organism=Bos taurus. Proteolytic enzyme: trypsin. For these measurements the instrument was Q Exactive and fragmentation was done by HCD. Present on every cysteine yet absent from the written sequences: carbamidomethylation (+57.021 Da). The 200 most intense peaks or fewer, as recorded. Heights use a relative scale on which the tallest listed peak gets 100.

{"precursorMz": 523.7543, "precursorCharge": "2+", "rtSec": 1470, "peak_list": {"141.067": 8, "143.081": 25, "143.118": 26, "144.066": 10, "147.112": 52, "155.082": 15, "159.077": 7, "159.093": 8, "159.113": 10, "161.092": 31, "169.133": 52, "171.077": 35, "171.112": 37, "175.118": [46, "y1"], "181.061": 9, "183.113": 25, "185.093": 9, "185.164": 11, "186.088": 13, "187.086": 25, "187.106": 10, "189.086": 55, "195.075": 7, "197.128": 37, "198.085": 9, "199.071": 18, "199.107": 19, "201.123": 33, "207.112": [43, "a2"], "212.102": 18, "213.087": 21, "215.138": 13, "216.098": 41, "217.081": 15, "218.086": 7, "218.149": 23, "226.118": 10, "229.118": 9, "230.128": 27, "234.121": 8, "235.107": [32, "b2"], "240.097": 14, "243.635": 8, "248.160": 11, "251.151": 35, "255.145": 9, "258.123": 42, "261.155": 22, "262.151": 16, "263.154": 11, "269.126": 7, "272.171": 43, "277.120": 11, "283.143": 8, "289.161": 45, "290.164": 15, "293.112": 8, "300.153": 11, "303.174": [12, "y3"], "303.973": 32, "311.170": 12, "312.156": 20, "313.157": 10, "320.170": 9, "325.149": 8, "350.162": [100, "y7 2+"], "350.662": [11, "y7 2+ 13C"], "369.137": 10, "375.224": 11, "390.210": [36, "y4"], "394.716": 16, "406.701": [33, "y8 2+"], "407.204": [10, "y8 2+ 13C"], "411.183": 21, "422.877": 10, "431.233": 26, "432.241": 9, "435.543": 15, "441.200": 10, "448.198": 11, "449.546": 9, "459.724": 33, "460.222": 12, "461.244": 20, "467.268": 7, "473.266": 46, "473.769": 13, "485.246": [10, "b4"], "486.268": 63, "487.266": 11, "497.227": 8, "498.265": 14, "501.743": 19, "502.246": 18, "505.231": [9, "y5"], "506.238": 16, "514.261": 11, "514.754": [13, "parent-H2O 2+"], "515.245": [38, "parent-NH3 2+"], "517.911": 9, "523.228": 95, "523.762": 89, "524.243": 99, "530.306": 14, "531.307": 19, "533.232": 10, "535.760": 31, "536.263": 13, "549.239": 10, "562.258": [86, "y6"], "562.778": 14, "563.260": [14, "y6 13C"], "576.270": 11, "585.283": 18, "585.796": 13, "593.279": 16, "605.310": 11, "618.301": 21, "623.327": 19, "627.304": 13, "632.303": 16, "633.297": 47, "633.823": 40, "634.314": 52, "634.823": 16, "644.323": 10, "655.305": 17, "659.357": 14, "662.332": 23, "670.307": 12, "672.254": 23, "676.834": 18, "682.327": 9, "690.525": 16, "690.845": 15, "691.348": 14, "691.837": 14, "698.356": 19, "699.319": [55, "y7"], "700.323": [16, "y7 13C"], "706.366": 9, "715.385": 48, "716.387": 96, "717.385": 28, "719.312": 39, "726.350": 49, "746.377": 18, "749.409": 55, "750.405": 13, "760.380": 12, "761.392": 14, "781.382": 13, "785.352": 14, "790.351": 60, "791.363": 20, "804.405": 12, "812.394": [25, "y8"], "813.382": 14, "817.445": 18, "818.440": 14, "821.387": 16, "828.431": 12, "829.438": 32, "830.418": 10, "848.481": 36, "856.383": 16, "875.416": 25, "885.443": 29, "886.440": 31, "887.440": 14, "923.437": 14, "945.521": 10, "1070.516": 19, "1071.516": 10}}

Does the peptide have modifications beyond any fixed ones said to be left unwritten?
No modifications to list.

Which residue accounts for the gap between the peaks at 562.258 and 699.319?
Subtraction gives 137.061, which matches the residue mass of histidine (H) (137.059).

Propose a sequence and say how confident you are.
SFLHGDSGAR
How sure: 99%
Next best: none close